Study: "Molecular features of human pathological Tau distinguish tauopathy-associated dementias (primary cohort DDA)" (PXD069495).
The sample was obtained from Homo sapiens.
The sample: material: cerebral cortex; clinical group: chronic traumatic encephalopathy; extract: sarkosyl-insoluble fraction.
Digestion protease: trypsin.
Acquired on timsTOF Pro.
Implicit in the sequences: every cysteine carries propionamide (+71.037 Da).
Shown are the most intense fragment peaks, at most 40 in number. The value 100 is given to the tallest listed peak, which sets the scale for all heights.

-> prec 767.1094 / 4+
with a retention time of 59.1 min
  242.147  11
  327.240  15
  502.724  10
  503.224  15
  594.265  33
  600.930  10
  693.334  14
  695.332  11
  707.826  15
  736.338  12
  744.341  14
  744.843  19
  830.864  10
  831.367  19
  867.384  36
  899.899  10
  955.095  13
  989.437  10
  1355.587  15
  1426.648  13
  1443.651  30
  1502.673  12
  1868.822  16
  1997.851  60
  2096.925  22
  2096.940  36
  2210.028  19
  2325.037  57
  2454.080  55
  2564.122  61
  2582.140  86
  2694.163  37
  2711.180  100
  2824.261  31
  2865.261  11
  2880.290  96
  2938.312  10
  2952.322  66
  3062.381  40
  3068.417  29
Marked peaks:
- b3, 242.147
- y8++, 502.724
- y5, 594.265
- y6, 693.334
- y14++, 830.864
- y14++ 13C, 831.367
- y7, 867.384
- y11, 1355.587
- y16, 1868.822
- y17, 1997.851
- y18, 2096.925
- y19, 2210.028
- y20, 2325.037
- y21, 2454.080
- y22-H2O, 2564.122
- y22, 2582.140
- y23-NH3, 2694.163
- y23, 2711.180
- y24, 2824.261
- y26, 2952.322
Candidate peptides:
- IAGLEQEDLVEAHGTFYTSHCVSASCR	almost certain, 99%
Formula: C130H201N37O45S2 | Calculated mass: 3064.4019 Da | Share of listed intensity explained: 64% | Bond coverage: 16 of 26 | Protein match: NAD-dependent protein deacetylase sirtuin-2 (SIRT2, Q8IXJ6) | Organism: Homo sapiens | Neutral mass: 3064.408 Da | Order not shown by the fragments: A2-G3, A12-H13, G14-F16, Y17-S19, S23-R27